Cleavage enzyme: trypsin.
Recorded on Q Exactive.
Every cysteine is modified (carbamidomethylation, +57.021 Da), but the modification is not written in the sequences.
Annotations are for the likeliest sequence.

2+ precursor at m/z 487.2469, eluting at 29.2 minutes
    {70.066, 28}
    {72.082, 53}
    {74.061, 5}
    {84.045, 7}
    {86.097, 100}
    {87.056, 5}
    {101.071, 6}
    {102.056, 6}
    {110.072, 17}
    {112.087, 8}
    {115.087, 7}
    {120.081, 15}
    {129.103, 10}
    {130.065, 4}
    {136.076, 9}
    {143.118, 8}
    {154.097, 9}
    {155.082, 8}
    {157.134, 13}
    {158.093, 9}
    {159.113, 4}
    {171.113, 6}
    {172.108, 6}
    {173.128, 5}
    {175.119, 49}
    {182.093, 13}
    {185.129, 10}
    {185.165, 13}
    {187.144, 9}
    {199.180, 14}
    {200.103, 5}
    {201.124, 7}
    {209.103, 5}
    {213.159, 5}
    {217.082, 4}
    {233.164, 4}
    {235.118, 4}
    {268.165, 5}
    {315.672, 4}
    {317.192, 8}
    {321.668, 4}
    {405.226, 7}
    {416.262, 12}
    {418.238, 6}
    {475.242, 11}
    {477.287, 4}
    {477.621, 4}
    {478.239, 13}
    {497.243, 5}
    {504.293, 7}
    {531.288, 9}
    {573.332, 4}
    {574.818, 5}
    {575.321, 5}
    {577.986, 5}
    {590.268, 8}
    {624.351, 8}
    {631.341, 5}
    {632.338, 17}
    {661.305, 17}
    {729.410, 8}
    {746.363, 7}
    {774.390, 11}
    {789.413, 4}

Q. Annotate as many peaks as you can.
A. 84.045 -> imm Q-NH3, 86.097 -> imm L/I, 87.056 -> imm N, 101.071 -> a1, 112.087 -> imm R-NH3, 158.093 -> y1-NH3, 172.108 -> a2, 175.119 -> y1, 182.093 -> b2-H2O, 200.103 -> b2, 475.242 -> y3, 478.239 -> prec-H2O 2+, 590.268 -> y4, 661.305 -> y5, 774.390 -> y6

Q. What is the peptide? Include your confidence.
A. QAIADNWR, probability 0.99